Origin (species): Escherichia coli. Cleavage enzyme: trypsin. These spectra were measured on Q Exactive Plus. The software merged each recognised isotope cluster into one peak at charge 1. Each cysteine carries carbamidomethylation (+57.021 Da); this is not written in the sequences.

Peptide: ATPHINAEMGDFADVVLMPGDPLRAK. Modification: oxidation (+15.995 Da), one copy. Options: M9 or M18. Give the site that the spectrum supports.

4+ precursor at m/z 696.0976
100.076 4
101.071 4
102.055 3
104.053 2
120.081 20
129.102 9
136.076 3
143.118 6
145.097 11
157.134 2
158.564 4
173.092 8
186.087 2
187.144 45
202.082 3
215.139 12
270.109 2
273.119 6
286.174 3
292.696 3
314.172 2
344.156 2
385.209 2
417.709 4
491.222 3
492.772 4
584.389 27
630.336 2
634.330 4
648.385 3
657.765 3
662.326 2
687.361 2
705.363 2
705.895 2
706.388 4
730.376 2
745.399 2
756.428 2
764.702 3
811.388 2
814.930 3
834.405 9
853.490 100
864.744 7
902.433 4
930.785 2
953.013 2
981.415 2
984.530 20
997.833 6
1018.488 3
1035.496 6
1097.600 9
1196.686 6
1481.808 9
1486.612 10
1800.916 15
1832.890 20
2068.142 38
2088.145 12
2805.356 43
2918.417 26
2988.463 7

Checked against y9 at 984.530, b14 at 1486.612 and y17 at 1800.916: M9 fits, no fit for M18. The modified site is M9, giving ATPHINAEM[Oxidation]GDFADVVLMPGDPLRAK.

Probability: 99%
Peak annotations: 584.39 is y5; 292.70 is y5++; 756.43 is y7; 853.49 is y8; 984.53 is y9; 492.77 is y9++; 1097.60 is y10; 1196.69 is y11; 648.39 is y12++; 705.90 is y13++; 1481.81 is y14; 814.93 is y15++; 1800.92 is y17; 173.09 is b2; 634.33 is b6; 705.36 is b7; 834.41 is b8; 417.71 is b8++; 491.22 is b9++; 1486.61 is b14; 129.10 is y1-H2O; 687.36 is b7-H2O; 145.10 is a2; 186.09 is internal NA; 270.11 is internal PGD; 314.17 is internal DVV; 385.21 is internal ADVV; 662.33 is internal PHINAE; 102.06 is imm E; 104.05 is imm M; 120.08 is imm F